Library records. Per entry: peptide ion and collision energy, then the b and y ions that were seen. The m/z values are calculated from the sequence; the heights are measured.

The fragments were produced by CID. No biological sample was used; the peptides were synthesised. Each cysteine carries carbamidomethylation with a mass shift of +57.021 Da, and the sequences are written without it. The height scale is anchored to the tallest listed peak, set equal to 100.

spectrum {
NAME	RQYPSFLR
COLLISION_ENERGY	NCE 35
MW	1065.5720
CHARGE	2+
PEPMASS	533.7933
	175.12   45 y1
	273.15   1 b4++
	285.17   8 b2
	288.20   5 y2
	310.18   3 y5++
	316.66   1 b5++
	390.20   2 b6++
	391.71   1 y6++
	435.27   5 y3
	446.74   5 b7++
	448.23   28 b3
	455.74   1 y7++
	522.30   7 y4
	545.28   2 b4
	619.36   54 y5
	632.32   27 b5
	779.38   80 b6
	782.42   60 y6
	892.47   100 b7
	910.48   81 y7
}

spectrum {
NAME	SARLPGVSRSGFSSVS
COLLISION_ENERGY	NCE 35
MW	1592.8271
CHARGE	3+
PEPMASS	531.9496
	159.08   1 b2
	205.12   1 y2
	263.16   1 b5++
	292.15   1 y3
	315.18   1 b3
	341.21   1 b7++
	379.18   2 y4
	384.72   1 b8++
	428.26   1 b4
	457.22   1 y9++
	462.77   2 b9++
	506.29   2 b10++
	506.76   2 y10++
	526.25   8 y5
	534.80   1 b11++
	582.34   1 b6
	583.79   1 y12++
	608.33   6 b12++
	640.34   1 y13++
	651.85   8 b13++
	670.30   1 y7
	681.40   1 b7
	695.37   32 b14++
	718.39   1 y14++
	744.90   100 b15++
	753.90   1 y15++
	768.44   1 b8
	826.41   1 y8
	913.44   1 y9
}

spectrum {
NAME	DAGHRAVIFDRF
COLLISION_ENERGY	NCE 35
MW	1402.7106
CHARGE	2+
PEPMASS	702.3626
	244.09   1 b3
	304.65   1 b6++
	322.19   12 y2
	354.18   1 b7++
	381.15   1 b4
	398.72   1 y6++
	410.72   1 b8++
	434.24   1 y7++
	437.21   1 y3
	484.26   1 b9++
	512.29   1 y8++
	537.25   3 b5
	541.77   3 b10++
	580.82   2 y9++
	584.28   2 y4
	608.29   1 b6
	609.33   3 y10++
	619.82   8 b11++
	644.85   100 y11++
	697.37   1 y5
	707.36   1 b7
	796.44   1 y6
	820.44   4 b8
	867.47   5 y7
	967.51   7 b9
	1023.57   1 y8
	1082.54   18 b10
	1160.63   1 y9
}